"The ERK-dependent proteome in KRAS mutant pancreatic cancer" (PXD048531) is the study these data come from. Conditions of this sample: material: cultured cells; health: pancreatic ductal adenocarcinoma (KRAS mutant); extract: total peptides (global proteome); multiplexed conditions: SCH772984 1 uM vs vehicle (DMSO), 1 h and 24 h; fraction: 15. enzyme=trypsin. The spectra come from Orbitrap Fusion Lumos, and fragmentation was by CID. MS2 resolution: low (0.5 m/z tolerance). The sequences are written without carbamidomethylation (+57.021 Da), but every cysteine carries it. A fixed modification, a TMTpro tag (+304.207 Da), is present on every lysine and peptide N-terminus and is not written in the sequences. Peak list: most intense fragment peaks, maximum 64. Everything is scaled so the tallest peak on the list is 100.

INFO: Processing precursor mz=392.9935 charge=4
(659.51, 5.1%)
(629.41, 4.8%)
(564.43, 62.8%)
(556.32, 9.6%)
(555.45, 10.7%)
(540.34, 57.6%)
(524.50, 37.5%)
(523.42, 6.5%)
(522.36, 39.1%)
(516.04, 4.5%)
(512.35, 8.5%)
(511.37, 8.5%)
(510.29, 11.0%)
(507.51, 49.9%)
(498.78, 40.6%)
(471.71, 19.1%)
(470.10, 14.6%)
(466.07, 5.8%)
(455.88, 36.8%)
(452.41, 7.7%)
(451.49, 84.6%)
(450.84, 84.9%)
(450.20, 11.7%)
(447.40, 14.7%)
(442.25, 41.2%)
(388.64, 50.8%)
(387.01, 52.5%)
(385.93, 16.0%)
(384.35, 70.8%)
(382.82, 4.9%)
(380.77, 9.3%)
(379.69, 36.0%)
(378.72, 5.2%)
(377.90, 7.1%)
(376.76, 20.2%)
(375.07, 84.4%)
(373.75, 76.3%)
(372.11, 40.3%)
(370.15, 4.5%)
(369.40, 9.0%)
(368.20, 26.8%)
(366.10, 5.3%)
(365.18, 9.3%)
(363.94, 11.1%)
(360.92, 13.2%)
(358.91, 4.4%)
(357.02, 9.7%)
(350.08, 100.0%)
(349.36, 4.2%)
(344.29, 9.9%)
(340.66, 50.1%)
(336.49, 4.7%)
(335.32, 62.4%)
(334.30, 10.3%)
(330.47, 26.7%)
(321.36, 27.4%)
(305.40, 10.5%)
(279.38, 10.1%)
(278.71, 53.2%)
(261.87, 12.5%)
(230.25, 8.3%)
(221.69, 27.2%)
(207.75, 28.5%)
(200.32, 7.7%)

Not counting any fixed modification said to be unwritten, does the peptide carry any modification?
No, none.

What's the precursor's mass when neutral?
The m/z less the proton mass (1.00728), all multiplied by 4, is 1567.945 Da.

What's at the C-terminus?
Lysine, symbol K.

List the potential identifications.
HNLIQHAK
ID confidence: 98%
Not ruled out: none in contention

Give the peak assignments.
522.36 y2 | 261.87 y2++ | 659.51 y3 | 450.84 y5++ | 507.51 y6++ | 564.43 y7++ | 376.76 y7+++ | 442.25 b1 | 221.69 b1++ | 278.71 b2++ | 335.32 b3++ | 455.88 b5++ | 524.50 b6++ | 350.08 b6+++ | 373.75 b7+++ | 382.82 b4-H2O++ | 388.64 p-H2O++++ | 523.42 y2 isotope

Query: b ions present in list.
b1, b2, b3, b5, b6 and b7.